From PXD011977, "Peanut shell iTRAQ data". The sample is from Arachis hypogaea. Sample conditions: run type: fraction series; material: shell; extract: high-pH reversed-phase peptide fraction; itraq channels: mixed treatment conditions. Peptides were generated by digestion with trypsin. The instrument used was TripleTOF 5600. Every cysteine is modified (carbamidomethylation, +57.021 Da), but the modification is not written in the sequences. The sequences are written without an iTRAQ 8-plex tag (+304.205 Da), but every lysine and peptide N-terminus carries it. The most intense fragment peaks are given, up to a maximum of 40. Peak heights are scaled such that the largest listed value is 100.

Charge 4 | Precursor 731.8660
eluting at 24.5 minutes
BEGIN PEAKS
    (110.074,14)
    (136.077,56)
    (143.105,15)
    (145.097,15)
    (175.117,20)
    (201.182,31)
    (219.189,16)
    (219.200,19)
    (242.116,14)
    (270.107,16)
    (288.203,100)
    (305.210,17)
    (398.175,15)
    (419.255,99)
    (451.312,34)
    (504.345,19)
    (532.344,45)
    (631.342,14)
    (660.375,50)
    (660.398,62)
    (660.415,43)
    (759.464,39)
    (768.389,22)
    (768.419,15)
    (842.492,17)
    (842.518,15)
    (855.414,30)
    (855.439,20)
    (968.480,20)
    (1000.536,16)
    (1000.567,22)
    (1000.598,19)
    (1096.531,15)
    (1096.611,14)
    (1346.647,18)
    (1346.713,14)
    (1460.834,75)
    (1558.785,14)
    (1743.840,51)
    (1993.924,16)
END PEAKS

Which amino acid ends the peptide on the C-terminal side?
R, arginine.

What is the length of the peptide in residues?
Length: 23 residues.

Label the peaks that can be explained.
y1 = 175.117, y2 = 288.203, y5 = 631.342, y6 = 768.389, y7 = 855.439, y11 = 1346.647, y15 = 1743.840, y17 = 1993.924, b1 = 419.255, b2 = 532.344, b3 = 660.398, b4 = 759.464, b5-H2O = 842.492, b7-H2O = 1000.567, a2 = 504.345, internal-PDG = 270.107, H immonium = 110.074, Y immonium = 136.077, whole tag = 305.210

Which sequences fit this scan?
NLQVTASYPDGQSYQLSHEVDLR 99%

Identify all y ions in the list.
y1, y2, y5, y6, y7, y11, y15 and y17.

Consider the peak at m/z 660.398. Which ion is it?
m/z 660.398 is due to b3, that is, the first 3 residues (NLQ), charge 1+.